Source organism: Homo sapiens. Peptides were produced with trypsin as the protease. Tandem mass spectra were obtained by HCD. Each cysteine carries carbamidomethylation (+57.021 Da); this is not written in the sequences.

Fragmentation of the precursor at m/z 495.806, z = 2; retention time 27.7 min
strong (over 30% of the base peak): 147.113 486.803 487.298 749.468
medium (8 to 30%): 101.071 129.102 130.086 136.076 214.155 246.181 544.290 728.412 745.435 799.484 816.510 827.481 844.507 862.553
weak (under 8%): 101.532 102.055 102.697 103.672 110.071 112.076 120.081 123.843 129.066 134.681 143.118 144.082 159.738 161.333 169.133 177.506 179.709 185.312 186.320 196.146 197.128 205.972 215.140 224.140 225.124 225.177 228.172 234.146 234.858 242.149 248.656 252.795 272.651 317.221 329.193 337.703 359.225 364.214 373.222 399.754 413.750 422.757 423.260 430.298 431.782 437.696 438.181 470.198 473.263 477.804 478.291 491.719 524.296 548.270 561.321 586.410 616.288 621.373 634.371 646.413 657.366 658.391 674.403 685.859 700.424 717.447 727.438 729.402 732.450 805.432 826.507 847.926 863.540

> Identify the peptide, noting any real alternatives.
{"QIYRLAVK": "very strong"}

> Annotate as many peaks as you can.
487.298,parent-17^2
486.803,parent-18^2
147.113,y1
749.468,y6
214.155,a2
129.102,y1-18
130.086,y1-17
844.507,b7
728.412,b6-17
745.435,b6
827.481,b7-17
246.181,y2
862.553,y7
816.510,a7
101.071,a1
136.076,Imm-Y
544.290,b4-17
242.149,b2
364.214,b6-18^2
657.366,b5-17
373.222,b6^2
413.750,b7-18^2
732.450,y6-17
317.221,y3
717.447,a6
431.782,y7^2
674.403,b5
826.507,b7-18
228.172,y2-18
586.410,y5
337.703,b5^2
727.438,b6-18
430.298,y4
561.321,b4
224.140,b2-18
423.260,y7-17^2
422.757,b7^2
225.124,b2-17
272.651,b4-17^2
329.193,b5-17^2

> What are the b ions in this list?
b2, b4, b5, b6 and b7.